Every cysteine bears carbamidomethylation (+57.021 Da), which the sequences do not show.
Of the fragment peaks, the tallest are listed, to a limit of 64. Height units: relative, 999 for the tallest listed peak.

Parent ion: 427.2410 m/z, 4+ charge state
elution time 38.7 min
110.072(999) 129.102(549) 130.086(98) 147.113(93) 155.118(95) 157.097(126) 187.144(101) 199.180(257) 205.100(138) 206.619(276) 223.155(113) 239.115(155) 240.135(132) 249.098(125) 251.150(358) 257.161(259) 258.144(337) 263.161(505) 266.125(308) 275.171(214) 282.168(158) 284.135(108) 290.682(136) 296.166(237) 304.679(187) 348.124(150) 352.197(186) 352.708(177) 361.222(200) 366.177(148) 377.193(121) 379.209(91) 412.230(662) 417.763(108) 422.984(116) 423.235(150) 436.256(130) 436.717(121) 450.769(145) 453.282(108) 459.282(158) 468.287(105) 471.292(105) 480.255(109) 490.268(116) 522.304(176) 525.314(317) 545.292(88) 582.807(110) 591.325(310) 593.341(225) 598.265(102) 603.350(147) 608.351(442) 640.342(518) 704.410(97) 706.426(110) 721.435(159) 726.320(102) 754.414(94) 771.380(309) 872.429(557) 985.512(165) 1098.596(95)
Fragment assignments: 147.113 = y1+ +K; 275.171 = y2+ +Q; 412.230 = y3+ +H; 206.619 = y3++; 525.314 = y4+ +L; 263.161 = y4++; 640.342 = y5+ +D; 771.380 = y6+ +M; 872.429 = y7+ +T; 436.717 = y7++; 985.512 = y8+ +I; 1098.596 = y9+ +I; 257.161 = b3+ +KAG; 471.292 = b5+ +LT; 608.351 = b6+ +H; 304.679 = b6++; 721.435 = b7+ +I; 361.222 = b7++; 417.763 = b8++ +I; 468.287 = b9++ +T; 591.325 = b11++ +MD; 129.102 = y1-H2O+; 130.086 = y1-NH3+; 258.144 = y2-NH3+; 377.193 = y6-H2O++; 240.135 = b3-NH3+; 453.282 = b5-H2O+; 296.166 = b6-NH3++; 704.410 = b7-NH3+; 352.708 = b7-NH3++; 459.282 = b9-H2O++; 582.807 = b11-NH3++; 422.984 = parent-NH3++++; 223.155 = internal HI-CO; 239.115 = internal TH; 251.150 = internal HI; 266.125 = internal HQ; 348.124 = internal TMD; 352.197 = internal LTH; 366.177 = internal DLH; 379.209 = internal LHQ; 110.072 = imm(H); 423.235 = parent-NH3++++ isotope
Proposed sequence: KAGLTHIITMDLHQK [50%] / KAGLTHLITMDLHQK [50%]
Measured neutral mass: 1704.935 Da

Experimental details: The sample originates from Homo sapiens. The fragments were produced by HCD.